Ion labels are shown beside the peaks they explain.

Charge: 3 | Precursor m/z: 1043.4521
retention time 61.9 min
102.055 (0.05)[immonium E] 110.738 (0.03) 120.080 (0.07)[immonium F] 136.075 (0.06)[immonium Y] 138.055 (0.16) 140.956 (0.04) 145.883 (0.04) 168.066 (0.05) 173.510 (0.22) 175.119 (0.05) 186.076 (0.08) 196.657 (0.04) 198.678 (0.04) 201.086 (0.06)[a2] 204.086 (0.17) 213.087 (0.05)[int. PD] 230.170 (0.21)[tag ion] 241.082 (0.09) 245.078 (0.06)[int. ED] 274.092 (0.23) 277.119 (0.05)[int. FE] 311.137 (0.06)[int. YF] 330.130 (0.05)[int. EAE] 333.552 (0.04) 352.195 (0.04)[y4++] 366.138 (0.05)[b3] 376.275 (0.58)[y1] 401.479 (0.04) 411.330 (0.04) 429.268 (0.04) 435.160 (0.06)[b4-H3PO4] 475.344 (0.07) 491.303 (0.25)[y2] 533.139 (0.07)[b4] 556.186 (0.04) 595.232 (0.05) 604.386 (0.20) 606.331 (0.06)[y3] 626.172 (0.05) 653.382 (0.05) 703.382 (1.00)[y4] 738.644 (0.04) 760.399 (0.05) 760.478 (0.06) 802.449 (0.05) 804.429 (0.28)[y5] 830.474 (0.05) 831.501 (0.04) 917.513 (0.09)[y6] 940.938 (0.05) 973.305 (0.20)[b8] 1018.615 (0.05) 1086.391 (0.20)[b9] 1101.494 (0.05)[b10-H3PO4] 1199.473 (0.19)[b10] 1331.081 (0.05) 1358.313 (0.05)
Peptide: [Acetyl]-GEHS[Phospho]PDNNIIYFEAEEDELTPDDK[TMT6plex] (prob. 90%)
PTMs: acetylation on the N-terminus, phosphorylation on S4 and a TMT 6/10/11-plex tag on K24
Formula: C129[13C]4H196N30[15N]O54P
Precursor error: -1.3 ppm
Matched intensity: 62%
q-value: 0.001
Precursor neutral mass: 3127.334 Da

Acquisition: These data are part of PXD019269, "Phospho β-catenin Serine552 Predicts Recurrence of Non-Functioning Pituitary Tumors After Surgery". The sample was prepared from Homo sapiens. SDS lysis of frozen tumour tissue, pooling per subgroup, trypsin digestion, TMT 4-plex labelling, basic pH RP fractionation into 12 fractions, TiO2 phosphopeptide enrichment; nanoLC-MS/MS on Orbitrap Fusion/Velos, HCD, data-dependent. The sample: material: pituitary tumour tissue; clinical group: non-functioning pituitary tumour; extract: TiO2 phosphopeptide enrichment; tmt channels: non-invasive/non-recurrent (126), invasive (127, 129), recurrent (130); fraction: bRPLC fraction 8. Proteins were digested with trypsin. Fragmentation mode: HCD.